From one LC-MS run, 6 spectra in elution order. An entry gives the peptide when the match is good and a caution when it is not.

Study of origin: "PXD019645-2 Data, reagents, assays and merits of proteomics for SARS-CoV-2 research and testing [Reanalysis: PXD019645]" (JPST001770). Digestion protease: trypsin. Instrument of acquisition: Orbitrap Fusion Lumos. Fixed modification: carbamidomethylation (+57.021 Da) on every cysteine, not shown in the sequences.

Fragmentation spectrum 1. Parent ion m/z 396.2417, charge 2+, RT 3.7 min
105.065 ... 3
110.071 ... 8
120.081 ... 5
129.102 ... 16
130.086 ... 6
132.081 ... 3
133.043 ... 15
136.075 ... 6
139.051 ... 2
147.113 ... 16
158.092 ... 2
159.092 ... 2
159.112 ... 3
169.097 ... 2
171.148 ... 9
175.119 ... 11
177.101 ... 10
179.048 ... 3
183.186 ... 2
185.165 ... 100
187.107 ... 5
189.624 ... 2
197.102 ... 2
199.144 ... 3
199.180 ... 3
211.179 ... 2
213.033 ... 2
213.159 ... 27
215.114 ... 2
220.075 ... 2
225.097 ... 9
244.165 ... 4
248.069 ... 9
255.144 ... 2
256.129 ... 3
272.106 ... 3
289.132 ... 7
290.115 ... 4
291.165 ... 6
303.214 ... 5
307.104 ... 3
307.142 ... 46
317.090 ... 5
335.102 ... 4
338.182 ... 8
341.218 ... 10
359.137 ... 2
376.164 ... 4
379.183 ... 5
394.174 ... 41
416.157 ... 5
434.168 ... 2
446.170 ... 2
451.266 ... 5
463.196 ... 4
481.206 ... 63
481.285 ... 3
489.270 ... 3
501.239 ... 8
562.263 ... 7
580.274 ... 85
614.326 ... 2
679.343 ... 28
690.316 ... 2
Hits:
1) SHILPPK [0.45]
2) SHLLPPK [0.45]
Peak labels (best match):
105.065 ... 3 (unassigned)
110.071 ... 8 (imm(H))
120.081 ... 5 (unassigned)
129.102 ... 16 (y1-H2O)
130.086 ... 6 (y1-NH3)
132.081 ... 3 (unassigned)
133.043 ... 15 (unassigned)
136.075 ... 6 (unassigned)
139.051 ... 2 (unassigned)
147.113 ... 16 (y1)
158.092 ... 2 (unassigned)
159.092 ... 2 (unassigned)
159.112 ... 3 (unassigned)
169.097 ... 2 (unassigned)
171.148 ... 9 (unassigned)
175.119 ... 11 (unassigned)
177.101 ... 10 (unassigned)
179.048 ... 3 (unassigned)
183.186 ... 2 (unassigned)
185.165 ... 100 (unassigned)
187.107 ... 5 (unassigned)
189.624 ... 2 (unassigned)
197.102 ... 2 (a2)
199.144 ... 3 (unassigned)
199.180 ... 3 (unassigned)
211.179 ... 2 (unassigned)
213.033 ... 2 (unassigned)
213.159 ... 27 (unassigned)
215.114 ... 2 (unassigned)
220.075 ... 2 (unassigned)
225.097 ... 9 (b2)
244.165 ... 4 (y2)
248.069 ... 9 (unassigned)
255.144 ... 2 (unassigned)
256.129 ... 3 (unassigned)
272.106 ... 3 (unassigned)
289.132 ... 7 (unassigned)
290.115 ... 4 (unassigned)
291.165 ... 6 (unassigned)
303.214 ... 5 (unassigned)
307.104 ... 3 (unassigned)
307.142 ... 46 (unassigned)
317.090 ... 5 (unassigned)
335.102 ... 4 (unassigned)
338.182 ... 8 (b3)
341.218 ... 10 (y3)
359.137 ... 2 (unassigned)
376.164 ... 4 (unassigned)
379.183 ... 5 (unassigned)
394.174 ... 41 (unassigned)
416.157 ... 5 (unassigned)
434.168 ... 2 (unassigned)
446.170 ... 2 (unassigned)
451.266 ... 5 (b4)
463.196 ... 4 (unassigned)
481.206 ... 63 (unassigned)
481.285 ... 3 (unassigned)
489.270 ... 3 (unassigned)
501.239 ... 8 (unassigned)
562.263 ... 7 (unassigned)
580.274 ... 85 (unassigned)
614.326 ... 2 (unassigned)
679.343 ... 28 (unassigned)
690.316 ... 2 (unassigned)

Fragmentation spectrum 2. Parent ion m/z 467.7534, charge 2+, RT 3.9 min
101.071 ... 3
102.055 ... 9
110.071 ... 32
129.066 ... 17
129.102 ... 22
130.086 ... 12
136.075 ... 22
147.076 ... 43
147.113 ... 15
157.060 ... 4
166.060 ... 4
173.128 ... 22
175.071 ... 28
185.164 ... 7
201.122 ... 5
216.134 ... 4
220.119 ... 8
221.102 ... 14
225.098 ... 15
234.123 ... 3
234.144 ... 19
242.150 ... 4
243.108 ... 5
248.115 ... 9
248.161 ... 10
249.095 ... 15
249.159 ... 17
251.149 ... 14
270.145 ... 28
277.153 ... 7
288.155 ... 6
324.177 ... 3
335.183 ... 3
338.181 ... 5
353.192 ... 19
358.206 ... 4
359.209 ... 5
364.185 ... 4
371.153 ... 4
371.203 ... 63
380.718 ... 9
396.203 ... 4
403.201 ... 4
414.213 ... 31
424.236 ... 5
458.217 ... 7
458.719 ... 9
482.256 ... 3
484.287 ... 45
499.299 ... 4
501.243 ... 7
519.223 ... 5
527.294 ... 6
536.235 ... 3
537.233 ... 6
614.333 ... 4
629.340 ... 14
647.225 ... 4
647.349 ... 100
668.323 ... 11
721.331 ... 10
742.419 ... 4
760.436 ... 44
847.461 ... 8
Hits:
1) SSLYIHSK [0.99]
PTMs: none; Formula: C42H67N11O13
Peak labels:
101.071 ... 3 (unassigned)
102.055 ... 9 (unassigned)
110.071 ... 32 (imm(H))
129.066 ... 17 (unassigned)
129.102 ... 22 (y1-H2O)
130.086 ... 12 (y1-NH3)
136.075 ... 22 (imm(Y))
147.076 ... 43 (a2)
147.113 ... 15 (y1)
157.060 ... 4 (b2-H2O)
166.060 ... 4 (unassigned)
173.128 ... 22 (SL-CO internal)
175.071 ... 28 (b2)
185.164 ... 7 (unassigned)
201.122 ... 5 (SL internal)
216.134 ... 4 (y2-H2O)
220.119 ... 8 (unassigned)
221.102 ... 14 (unassigned)
225.098 ... 15 (HS internal)
234.123 ... 3 (unassigned)
234.144 ... 19 (y2)
242.150 ... 4 (unassigned)
243.108 ... 5 (unassigned)
248.115 ... 9 (unassigned)
248.161 ... 10 (unassigned)
249.095 ... 15 (unassigned)
249.159 ... 17 (LY-CO internal)
251.149 ... 14 (IH internal)
270.145 ... 28 (b3-H2O)
277.153 ... 7 (LY internal)
288.155 ... 6 (b3)
324.177 ... 3 (y5++)
335.183 ... 3 (unassigned)
338.181 ... 5 (IHS internal)
353.192 ... 19 (y3-H2O)
358.206 ... 4 (unassigned)
359.209 ... 5 (unassigned)
364.185 ... 4 (SLY internal)
371.153 ... 4 (unassigned)
371.203 ... 63 (y3)
380.718 ... 9 (y6++)
396.203 ... 4 (unassigned)
403.201 ... 4 (unassigned)
414.213 ... 31 (YIH internal)
424.236 ... 5 (y7++)
458.217 ... 7 (unassigned)
458.719 ... 9 (unassigned)
482.256 ... 3 (unassigned)
484.287 ... 45 (y4)
499.299 ... 4 (unassigned)
501.243 ... 7 (YIHS internal)
519.223 ... 5 (unassigned)
527.294 ... 6 (LYIH internal)
536.235 ... 3 (unassigned)
537.233 ... 6 (unassigned)
614.333 ... 4 (unassigned)
629.340 ... 14 (y5-H2O)
647.225 ... 4 (unassigned)
647.349 ... 100 (y5)
668.323 ... 11 (unassigned)
721.331 ... 10 (unassigned)
742.419 ... 4 (y6-H2O)
760.436 ... 44 (y6)
847.461 ... 8 (y7)

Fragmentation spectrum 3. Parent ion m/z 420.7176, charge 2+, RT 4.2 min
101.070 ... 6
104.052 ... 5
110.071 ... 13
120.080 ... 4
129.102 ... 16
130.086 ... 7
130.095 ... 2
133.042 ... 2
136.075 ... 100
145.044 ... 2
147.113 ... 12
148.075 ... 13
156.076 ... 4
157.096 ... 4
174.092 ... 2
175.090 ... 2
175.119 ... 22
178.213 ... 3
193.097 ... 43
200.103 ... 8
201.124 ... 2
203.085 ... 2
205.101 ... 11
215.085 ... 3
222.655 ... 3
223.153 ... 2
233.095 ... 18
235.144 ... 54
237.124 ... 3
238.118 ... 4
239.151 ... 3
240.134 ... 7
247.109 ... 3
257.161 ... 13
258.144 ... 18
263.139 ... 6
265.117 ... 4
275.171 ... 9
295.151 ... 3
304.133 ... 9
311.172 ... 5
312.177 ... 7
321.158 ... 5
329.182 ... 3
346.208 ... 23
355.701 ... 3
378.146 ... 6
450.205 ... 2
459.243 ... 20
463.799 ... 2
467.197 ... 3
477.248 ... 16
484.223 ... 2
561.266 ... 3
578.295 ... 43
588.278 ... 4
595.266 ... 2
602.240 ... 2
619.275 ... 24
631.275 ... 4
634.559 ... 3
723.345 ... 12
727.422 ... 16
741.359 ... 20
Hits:
1) VYTMAQK [0.99]
PTMs: none; Formula: C37H61N9O11S
Peak labels:
101.070 ... 6 (imm(Q))
104.052 ... 5 (imm(M))
110.071 ... 13 (unassigned)
120.080 ... 4 (unassigned)
129.102 ... 16 (y1-H2O)
130.086 ... 7 (y1-NH3)
130.095 ... 2 (unassigned)
133.042 ... 2 (unassigned)
136.075 ... 100 (imm(Y))
145.044 ... 2 (unassigned)
147.113 ... 12 (y1)
148.075 ... 13 (unassigned)
156.076 ... 4 (unassigned)
157.096 ... 4 (unassigned)
174.092 ... 2 (unassigned)
175.090 ... 2 (MA-CO internal)
175.119 ... 22 (unassigned)
178.213 ... 3 (unassigned)
193.097 ... 43 (unassigned)
200.103 ... 8 (AQ internal)
201.124 ... 2 (unassigned)
203.085 ... 2 (MA internal)
205.101 ... 11 (TM-CO internal)
215.085 ... 3 (TM-H2O internal)
222.655 ... 3 (unassigned)
223.153 ... 2 (unassigned)
233.095 ... 18 (TM internal)
235.144 ... 54 (a2)
237.124 ... 3 (YT-CO internal)
238.118 ... 4 (unassigned)
239.151 ... 3 (unassigned)
240.134 ... 7 (unassigned)
247.109 ... 3 (YT-H2O internal)
257.161 ... 13 (y2-H2O)
258.144 ... 18 (y2-NH3)
263.139 ... 6 (b2)
265.117 ... 4 (YT internal)
275.171 ... 9 (y2)
295.151 ... 3 (unassigned)
304.133 ... 9 (TMA internal)
311.172 ... 5 (unassigned)
312.177 ... 7 (unassigned)
321.158 ... 5 (unassigned)
329.182 ... 3 (y3-NH3)
346.208 ... 23 (y3)
355.701 ... 3 (unassigned)
378.146 ... 6 (unassigned)
450.205 ... 2 (unassigned)
459.243 ... 20 (unassigned)
463.799 ... 2 (unassigned)
467.197 ... 3 (YTMA internal)
477.248 ... 16 (y4)
484.223 ... 2 (unassigned)
561.266 ... 3 (y5-NH3)
578.295 ... 43 (y5)
588.278 ... 4 (unassigned)
595.266 ... 2 (unassigned)
602.240 ... 2 (unassigned)
619.275 ... 24 (unassigned)
631.275 ... 4 (unassigned)
634.559 ... 3 (unassigned)
723.345 ... 12 (y6-H2O)
727.422 ... 16 (unassigned)
741.359 ... 20 (y6)

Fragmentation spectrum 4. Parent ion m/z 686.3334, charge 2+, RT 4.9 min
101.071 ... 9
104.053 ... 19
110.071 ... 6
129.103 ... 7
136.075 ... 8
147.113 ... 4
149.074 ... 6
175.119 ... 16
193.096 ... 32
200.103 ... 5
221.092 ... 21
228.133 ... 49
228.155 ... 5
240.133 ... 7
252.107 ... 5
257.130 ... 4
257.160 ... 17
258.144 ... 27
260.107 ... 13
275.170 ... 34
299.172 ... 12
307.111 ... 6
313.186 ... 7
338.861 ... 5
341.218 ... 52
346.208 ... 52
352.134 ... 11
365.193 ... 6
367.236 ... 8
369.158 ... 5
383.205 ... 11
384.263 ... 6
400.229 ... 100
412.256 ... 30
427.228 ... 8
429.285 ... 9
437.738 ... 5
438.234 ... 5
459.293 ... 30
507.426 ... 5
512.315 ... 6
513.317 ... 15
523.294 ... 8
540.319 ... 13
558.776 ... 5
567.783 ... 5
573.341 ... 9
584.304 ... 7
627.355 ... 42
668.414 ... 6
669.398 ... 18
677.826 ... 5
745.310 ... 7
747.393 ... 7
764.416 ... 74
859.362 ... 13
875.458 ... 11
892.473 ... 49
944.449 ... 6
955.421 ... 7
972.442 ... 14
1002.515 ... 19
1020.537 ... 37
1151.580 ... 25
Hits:
1) GYMQQHNIPQR [0.99]
PTMs: none; Formula: C58H90N20O17S
Peak labels:
101.071 ... 9 (imm(Q))
104.053 ... 19 (imm(M))
110.071 ... 6 (imm(H))
129.103 ... 7 (unassigned)
136.075 ... 8 (imm(Y))
147.113 ... 4 (unassigned)
149.074 ... 6 (unassigned)
175.119 ... 16 (y1)
193.096 ... 32 (a2)
200.103 ... 5 (unassigned)
221.092 ... 21 (b2)
228.133 ... 49 (NI internal)
228.155 ... 5 (unassigned)
240.133 ... 7 (unassigned)
252.107 ... 5 (unassigned)
257.130 ... 4 (unassigned)
257.160 ... 17 (unassigned)
258.144 ... 27 (unassigned)
260.107 ... 13 (MQ internal)
275.170 ... 34 (unassigned)
299.172 ... 12 (unassigned)
307.111 ... 6 (unassigned)
313.186 ... 7 (unassigned)
338.861 ... 5 (unassigned)
341.218 ... 52 (unassigned)
346.208 ... 52 (unassigned)
352.134 ... 11 (b3)
365.193 ... 6 (HNI internal)
367.236 ... 8 (unassigned)
369.158 ... 5 (unassigned)
383.205 ... 11 (y3-NH3)
384.263 ... 6 (unassigned)
400.229 ... 100 (y3)
412.256 ... 30 (unassigned)
427.228 ... 8 (unassigned)
429.285 ... 9 (unassigned)
437.738 ... 5 (unassigned)
438.234 ... 5 (y7-NH3++)
459.293 ... 30 (unassigned)
507.426 ... 5 (unassigned)
512.315 ... 6 (unassigned)
513.317 ... 15 (y4)
523.294 ... 8 (unassigned)
540.319 ... 13 (unassigned)
558.776 ... 5 (unassigned)
567.783 ... 5 (y9-NH3++)
573.341 ... 9 (unassigned)
584.304 ... 7 (unassigned)
627.355 ... 42 (y5)
668.414 ... 6 (unassigned)
669.398 ... 18 (unassigned)
677.826 ... 5 (parent-NH3++)
745.310 ... 7 (b6)
747.393 ... 7 (y6-NH3)
764.416 ... 74 (y6)
859.362 ... 13 (b7)
875.458 ... 11 (y7-NH3)
892.473 ... 49 (y7)
944.449 ... 6 (a8)
955.421 ... 7 (b8-NH3)
972.442 ... 14 (b8)
1002.515 ... 19 (unassigned)
1020.537 ... 37 (y8)
1151.580 ... 25 (y9)

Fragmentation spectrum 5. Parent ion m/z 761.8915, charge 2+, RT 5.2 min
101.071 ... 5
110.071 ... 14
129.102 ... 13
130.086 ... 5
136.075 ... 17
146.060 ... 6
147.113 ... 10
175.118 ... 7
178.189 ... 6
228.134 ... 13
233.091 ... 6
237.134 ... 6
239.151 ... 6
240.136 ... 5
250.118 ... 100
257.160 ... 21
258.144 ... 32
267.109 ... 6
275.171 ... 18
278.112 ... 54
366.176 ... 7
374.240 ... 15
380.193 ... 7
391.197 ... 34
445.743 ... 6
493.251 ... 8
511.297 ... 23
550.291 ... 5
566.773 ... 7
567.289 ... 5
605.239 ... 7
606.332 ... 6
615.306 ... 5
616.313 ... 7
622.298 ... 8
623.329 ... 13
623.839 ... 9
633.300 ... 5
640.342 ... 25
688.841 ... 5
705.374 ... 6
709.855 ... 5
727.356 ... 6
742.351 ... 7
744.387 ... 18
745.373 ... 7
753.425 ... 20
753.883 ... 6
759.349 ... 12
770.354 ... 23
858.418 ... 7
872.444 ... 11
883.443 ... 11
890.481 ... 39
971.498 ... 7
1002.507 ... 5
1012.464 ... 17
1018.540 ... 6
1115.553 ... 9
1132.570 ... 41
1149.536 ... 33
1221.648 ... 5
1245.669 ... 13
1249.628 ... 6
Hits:
1) NYLNQHIEHVQK [0.99]
PTMs: none; Formula: C67H103N21O20
Peak labels:
101.071 ... 5 (imm(Q))
110.071 ... 14 (imm(H))
129.102 ... 13 (y1-H2O)
130.086 ... 5 (y1-NH3)
136.075 ... 17 (imm(Y))
146.060 ... 6 (unassigned)
147.113 ... 10 (y1)
175.118 ... 7 (unassigned)
178.189 ... 6 (unassigned)
228.134 ... 13 (LN internal)
233.091 ... 6 (unassigned)
237.134 ... 6 (HV internal)
239.151 ... 6 (unassigned)
240.136 ... 5 (unassigned)
250.118 ... 100 (a2)
257.160 ... 21 (y2-H2O)
258.144 ... 32 (y2-NH3)
267.109 ... 6 (EH internal)
275.171 ... 18 (y2)
278.112 ... 54 (b2)
366.176 ... 7 (EHV internal)
374.240 ... 15 (y3)
380.193 ... 7 (HIE internal)
391.197 ... 34 (b3)
445.743 ... 6 (y7++)
493.251 ... 8 (LNQH internal)
511.297 ... 23 (y4)
550.291 ... 5 (unassigned)
566.773 ... 7 (unassigned)
567.289 ... 5 (unassigned)
605.239 ... 7 (unassigned)
606.332 ... 6 (unassigned)
615.306 ... 5 (unassigned)
616.313 ... 7 (unassigned)
622.298 ... 8 (unassigned)
623.329 ... 13 (y10++)
623.839 ... 9 (unassigned)
633.300 ... 5 (b5)
640.342 ... 25 (y5)
688.841 ... 5 (b11++)
705.374 ... 6 (unassigned)
709.855 ... 5 (unassigned)
727.356 ... 6 (unassigned)
742.351 ... 7 (unassigned)
744.387 ... 18 (unassigned)
745.373 ... 7 (unassigned)
753.425 ... 20 (y6)
753.883 ... 6 (unassigned)
759.349 ... 12 (unassigned)
770.354 ... 23 (b6)
858.418 ... 7 (unassigned)
872.444 ... 11 (unassigned)
883.443 ... 11 (b7)
890.481 ... 39 (y7)
971.498 ... 7 (unassigned)
1002.507 ... 5 (unassigned)
1012.464 ... 17 (unassigned)
1018.540 ... 6 (y8)
1115.553 ... 9 (y9-NH3)
1132.570 ... 41 (y9)
1149.536 ... 33 (b9)
1221.648 ... 5 (unassigned)
1245.669 ... 13 (y10)
1249.628 ... 6 (unassigned)

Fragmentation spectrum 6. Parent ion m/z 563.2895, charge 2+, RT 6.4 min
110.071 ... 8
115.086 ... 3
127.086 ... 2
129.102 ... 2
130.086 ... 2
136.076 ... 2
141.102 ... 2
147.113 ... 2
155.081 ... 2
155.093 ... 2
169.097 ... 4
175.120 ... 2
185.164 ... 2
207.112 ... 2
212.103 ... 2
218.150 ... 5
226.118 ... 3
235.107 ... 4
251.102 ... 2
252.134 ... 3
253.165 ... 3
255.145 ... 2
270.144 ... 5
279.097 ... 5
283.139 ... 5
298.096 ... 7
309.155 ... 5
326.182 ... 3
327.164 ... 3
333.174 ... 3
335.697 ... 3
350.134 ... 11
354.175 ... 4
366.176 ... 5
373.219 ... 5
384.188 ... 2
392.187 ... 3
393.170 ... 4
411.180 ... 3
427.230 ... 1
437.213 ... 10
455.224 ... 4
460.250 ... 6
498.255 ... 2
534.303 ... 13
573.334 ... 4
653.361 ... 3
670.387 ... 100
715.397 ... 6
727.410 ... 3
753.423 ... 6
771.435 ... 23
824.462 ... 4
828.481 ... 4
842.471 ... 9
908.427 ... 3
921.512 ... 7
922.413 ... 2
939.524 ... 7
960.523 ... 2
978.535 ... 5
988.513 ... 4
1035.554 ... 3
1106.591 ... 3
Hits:
1) HCLPTLADAK [0.90]
PTMs: only the fixed ones; Formula: C48H80N14O15S
Peak labels:
110.071 ... 8 (imm(H))
115.086 ... 3 (unassigned)
127.086 ... 2 (unassigned)
129.102 ... 2 (y1-H2O)
130.086 ... 2 (y1-NH3)
136.076 ... 2 (unassigned)
141.102 ... 2 (unassigned)
147.113 ... 2 (y1)
155.081 ... 2 (unassigned)
155.093 ... 2 (unassigned)
169.097 ... 4 (unassigned)
175.120 ... 2 (unassigned)
185.164 ... 2 (unassigned)
207.112 ... 2 (unassigned)
212.103 ... 2 (unassigned)
218.150 ... 5 (y2)
226.118 ... 3 (unassigned)
235.107 ... 4 (unassigned)
251.102 ... 2 (unassigned)
252.134 ... 3 (unassigned)
253.165 ... 3 (unassigned)
255.145 ... 2 (unassigned)
270.144 ... 5 (unassigned)
279.097 ... 5 (unassigned)
283.139 ... 5 (unassigned)
298.096 ... 7 (b2)
309.155 ... 5 (unassigned)
326.182 ... 3 (unassigned)
327.164 ... 3 (unassigned)
333.174 ... 3 (y3)
335.697 ... 3 (unassigned)
350.134 ... 11 (unassigned)
354.175 ... 4 (unassigned)
366.176 ... 5 (unassigned)
373.219 ... 5 (unassigned)
384.188 ... 2 (unassigned)
392.187 ... 3 (unassigned)
393.170 ... 4 (b3-H2O)
411.180 ... 3 (b3)
427.230 ... 1 (unassigned)
437.213 ... 10 (unassigned)
455.224 ... 4 (unassigned)
460.250 ... 6 (unassigned)
498.255 ... 2 (unassigned)
534.303 ... 13 (unassigned)
573.334 ... 4 (unassigned)
653.361 ... 3 (unassigned)
670.387 ... 100 (unassigned)
715.397 ... 6 (y7)
727.410 ... 3 (unassigned)
753.423 ... 6 (unassigned)
771.435 ... 23 (unassigned)
824.462 ... 4 (unassigned)
828.481 ... 4 (y8)
842.471 ... 9 (unassigned)
908.427 ... 3 (b8)
921.512 ... 7 (unassigned)
922.413 ... 2 (unassigned)
939.524 ... 7 (unassigned)
960.523 ... 2 (unassigned)
978.535 ... 5 (unassigned)
988.513 ... 4 (y9)
1035.554 ... 3 (unassigned)
1106.591 ... 3 (unassigned)